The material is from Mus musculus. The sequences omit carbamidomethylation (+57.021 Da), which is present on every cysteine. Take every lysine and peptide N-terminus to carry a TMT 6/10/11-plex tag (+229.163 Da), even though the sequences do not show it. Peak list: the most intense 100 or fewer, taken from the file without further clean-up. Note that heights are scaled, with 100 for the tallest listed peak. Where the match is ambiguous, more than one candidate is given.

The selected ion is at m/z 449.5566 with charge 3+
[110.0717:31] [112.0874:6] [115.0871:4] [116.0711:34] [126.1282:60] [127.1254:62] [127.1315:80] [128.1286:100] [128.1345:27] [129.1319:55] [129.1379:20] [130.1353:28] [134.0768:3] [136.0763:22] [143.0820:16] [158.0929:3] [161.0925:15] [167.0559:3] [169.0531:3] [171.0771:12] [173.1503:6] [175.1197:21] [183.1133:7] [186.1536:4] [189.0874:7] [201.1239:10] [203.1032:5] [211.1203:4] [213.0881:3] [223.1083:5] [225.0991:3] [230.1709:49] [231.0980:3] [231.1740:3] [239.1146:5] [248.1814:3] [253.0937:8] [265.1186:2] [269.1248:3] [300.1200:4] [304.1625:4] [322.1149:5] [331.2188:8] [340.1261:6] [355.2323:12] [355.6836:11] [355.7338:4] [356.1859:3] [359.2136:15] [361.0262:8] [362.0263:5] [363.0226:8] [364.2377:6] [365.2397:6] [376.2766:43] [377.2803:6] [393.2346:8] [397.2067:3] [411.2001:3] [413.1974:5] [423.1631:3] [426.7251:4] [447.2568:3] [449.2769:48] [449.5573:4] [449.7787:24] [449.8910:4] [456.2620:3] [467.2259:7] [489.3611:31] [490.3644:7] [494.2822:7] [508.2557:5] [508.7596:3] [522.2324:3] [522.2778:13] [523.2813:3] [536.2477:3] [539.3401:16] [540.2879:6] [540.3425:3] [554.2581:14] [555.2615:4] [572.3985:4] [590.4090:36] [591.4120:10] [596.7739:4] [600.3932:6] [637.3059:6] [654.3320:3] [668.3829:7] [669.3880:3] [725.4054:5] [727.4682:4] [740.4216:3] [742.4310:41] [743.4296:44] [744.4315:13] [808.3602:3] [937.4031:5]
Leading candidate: YQ(deam)N(deam)RSYER
Probability correct: 0.99
Monoisotopic mass: 1345.6465 Da
Precursor error: +1.1 ppm
Explained intensity: 49%
Backbone bonds with an ion: 7 of 7
From protein: Carboxypeptidase Q (Cpq, Q9WVJ3)
Residues: 57-64
Protein's organism: Mus musculus
Measured neutral mass: 1345.648 Da
Identified fragments: y1 = 175.1197 | y2 = 304.1625 | y3 = 467.2259 | y4 = 554.2581 | y5^2+ = 355.6836 | y6^2+ = 413.1974 | b1 = 393.2346 | b2 = 522.2778 | b3 = 637.3059 | b4^2+ = 397.2067 | y1-NH3 = 158.0929 | y4-H2O = 536.2477 | y6-NH3 = 808.3602 | y7-NH3 = 937.4031 | a2 = 494.2822 | precursor^3+ = 449.5573 | immonium R-NH3 = 112.0874 | immonium Y = 136.0763 | intact tag = 230.1709 | tag reporter = 126.1282 | tag reporter = 127.1254 | tag reporter = 127.1315 | tag reporter = 128.1286 | tag reporter = 128.1345 | tag reporter = 129.1319 | tag reporter = 129.1379 | tag reporter = 130.1353 | intact tag iso1 = 231.1740 | y5^2+ iso1 = 356.1859 | precursor^3+ iso1 = 449.8910 | b2 iso1 = 523.2813 | y4 iso1 = 555.2615